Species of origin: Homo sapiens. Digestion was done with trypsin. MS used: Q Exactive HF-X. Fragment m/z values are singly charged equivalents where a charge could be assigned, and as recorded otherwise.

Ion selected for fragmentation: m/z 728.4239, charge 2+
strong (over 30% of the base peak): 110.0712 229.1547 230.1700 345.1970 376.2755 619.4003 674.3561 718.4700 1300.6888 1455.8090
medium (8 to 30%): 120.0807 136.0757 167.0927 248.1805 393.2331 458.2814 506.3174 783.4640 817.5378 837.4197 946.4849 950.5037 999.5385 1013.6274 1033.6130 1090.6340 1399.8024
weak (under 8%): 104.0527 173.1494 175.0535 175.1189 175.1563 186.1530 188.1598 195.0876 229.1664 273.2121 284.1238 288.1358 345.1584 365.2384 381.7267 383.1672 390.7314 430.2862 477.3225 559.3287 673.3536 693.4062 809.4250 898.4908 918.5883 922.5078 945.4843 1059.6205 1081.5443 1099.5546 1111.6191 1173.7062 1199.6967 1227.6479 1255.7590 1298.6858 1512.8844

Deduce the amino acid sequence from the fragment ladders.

The precursor ion (m/z 728.4239, charge 2+) has a neutral mass of 1454.833 Da.

b series, read from the N-terminus, beginning at a proton (1.007):
b1 393.2331: +392.2258 = Y with the terminal +229.16
b2 506.3174: +113.0843 = L/I
b3 619.4003: +113.0829 = L/I
b4 718.4700: +99.0697 = V
b5 817.5378: +99.0678 = V
b6 918.5883: +101.0505 = T
b7 1033.6130: +115.0247 = D
b8 1090.6340: +57.0210 = G
Mass difference, last b ion to MH+ minus H2O: 347.20 = an unresolved gap

These singly charged ions give only part of the sequence: [+229.1629]-YLLVVTDG<347.20>. Any L could be I.

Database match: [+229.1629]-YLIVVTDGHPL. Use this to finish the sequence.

347.20 Da is HPL, whose residues add up to 347.196.
Calculated mass 1454.834 Da; observed 1454.833 Da.

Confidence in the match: very high, 99%
Fragment assignments: y2 229.15 | b1 393.23 | b2 506.32 | b3 619.40 | b4 718.47 | b5 817.54 | b6 918.59 | b7 1033.61 | b8 1090.63 | a1 365.24 | immonium H 110.07 | immonium Y 136.08 | intact tag 230.17